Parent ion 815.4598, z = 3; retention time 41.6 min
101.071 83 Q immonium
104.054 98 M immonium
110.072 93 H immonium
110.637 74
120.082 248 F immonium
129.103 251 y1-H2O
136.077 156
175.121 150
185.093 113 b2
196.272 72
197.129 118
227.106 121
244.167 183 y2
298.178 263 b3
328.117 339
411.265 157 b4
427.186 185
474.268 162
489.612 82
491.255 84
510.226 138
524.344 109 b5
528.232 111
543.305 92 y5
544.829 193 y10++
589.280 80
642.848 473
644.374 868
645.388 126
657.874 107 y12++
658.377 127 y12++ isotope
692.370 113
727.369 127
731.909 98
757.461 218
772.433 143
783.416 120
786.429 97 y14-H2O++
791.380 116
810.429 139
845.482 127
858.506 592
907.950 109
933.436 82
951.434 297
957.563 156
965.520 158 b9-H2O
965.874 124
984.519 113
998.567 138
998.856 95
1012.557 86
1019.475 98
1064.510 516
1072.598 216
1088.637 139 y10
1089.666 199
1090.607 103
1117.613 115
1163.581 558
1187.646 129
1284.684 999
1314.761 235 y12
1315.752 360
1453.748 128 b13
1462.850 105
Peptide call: SPIILEAMQFPEPVIHVAVEPK (fairly confident)
Elemental formula: C114H182N26O31S
Bond coverage: 9 of 21
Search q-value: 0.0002
Protein: Elongation factor G (fusA, A0A8S0W1Y7)
Order taken from the database: S1-P2, E6-F10, P11-E12, V14-V17, A18-E20, P21-K22
Probable second peptide in the scan: AKEYMEAGALVPDDVTIGIVAER, 3+, precursor 816.43. Ions: y1 175.121, y4 474.268, y6 644.374, y7 757.461, y8 858.506, b9 951.434, b10 1064.510, y10 1072.598, b11 1163.581, y12 1284.684

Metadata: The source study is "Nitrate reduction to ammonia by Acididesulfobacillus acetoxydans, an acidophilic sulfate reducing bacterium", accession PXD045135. The sample analysed here came from Acididesulfobacillus acetoxydans. The sample: strain: DSM 29876; material: cells; medium: anoxic basal medium with glycerol and yeast extract; time: mid-exponential phase; treatment: nitrate as electron acceptor (20 mM nitrate). Protease used: trypsin. MS/MS on Orbitrap Exploris 480, fragmentation by HCD.